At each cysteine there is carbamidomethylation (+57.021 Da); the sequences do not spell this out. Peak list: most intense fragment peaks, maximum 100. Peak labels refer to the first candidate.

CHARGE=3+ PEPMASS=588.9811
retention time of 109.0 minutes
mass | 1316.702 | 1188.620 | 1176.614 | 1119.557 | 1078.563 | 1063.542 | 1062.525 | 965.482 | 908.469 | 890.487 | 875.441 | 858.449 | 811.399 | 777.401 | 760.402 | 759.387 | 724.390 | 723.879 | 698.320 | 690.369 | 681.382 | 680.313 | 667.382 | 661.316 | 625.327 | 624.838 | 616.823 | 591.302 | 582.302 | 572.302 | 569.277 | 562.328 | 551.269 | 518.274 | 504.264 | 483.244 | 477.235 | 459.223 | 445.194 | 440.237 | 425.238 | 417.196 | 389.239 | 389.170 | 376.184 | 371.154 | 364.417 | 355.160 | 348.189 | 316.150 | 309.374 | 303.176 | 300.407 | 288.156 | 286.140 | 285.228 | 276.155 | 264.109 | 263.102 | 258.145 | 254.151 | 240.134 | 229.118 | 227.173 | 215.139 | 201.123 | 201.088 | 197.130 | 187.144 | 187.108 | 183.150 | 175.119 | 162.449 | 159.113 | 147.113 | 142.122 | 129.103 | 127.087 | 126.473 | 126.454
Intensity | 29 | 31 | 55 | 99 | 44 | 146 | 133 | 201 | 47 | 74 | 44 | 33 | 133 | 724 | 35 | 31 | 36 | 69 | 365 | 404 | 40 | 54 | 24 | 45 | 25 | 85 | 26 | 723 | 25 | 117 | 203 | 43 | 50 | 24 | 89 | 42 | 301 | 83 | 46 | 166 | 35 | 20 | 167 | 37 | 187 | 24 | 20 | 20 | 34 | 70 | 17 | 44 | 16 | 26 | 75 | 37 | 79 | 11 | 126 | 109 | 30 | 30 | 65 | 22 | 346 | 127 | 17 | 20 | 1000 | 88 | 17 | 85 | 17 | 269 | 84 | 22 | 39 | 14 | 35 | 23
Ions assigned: {"y1 +K": 147.11, "y2 +E": 276.16, "y3 +L": 389.24, "y4 +D": 504.26, "y5 +S": 591.30, "y6 +V": 690.37, "y7 +S": 777.40, "y8 +L": 890.49, "y10 +GD": 1062.53, "b2 +TI": 215.14, "b4 +FD": 477.24, "b8": 875.44, "y1-H2O": 129.10, "y2-H2O": 258.15, "y7-H2O": 759.39, "b2-H2O": 197.13, "b4-H2O": 459.22, "b5-H2O": 572.30, "a2": 187.14, "internal SV-CO": 159.11, "internal SV": 187.11, "internal LS": 201.12, "internal IL": 227.17, "internal DI": 229.12, "internal FD": 263.10, "internal LGD": 286.14, "internal DLS": 316.15, "internal IFD": 376.18, "internal SDLE": 445.19}
Interpretation: TIFDILGDLSVSDLEK (high)
Mods: none; Molecular formula: C79H129N17O28; Intensity explained: 67%; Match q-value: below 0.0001; Taxon: Sordaria macrospora; Stretches of unproven order: T1-I2, F3-D4, G7-D8

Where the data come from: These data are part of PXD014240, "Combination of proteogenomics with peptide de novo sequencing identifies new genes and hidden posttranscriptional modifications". Material from Sordaria macrospora was analysed. Sample conditions: strain: R19027 (wild type); genotype: wild type; genome: PRJNA391581; material: mycelium; time: 7 days; medium: BMM liquid medium; method: trypsin digestion, pH 8. Protease for the digest: trypsin.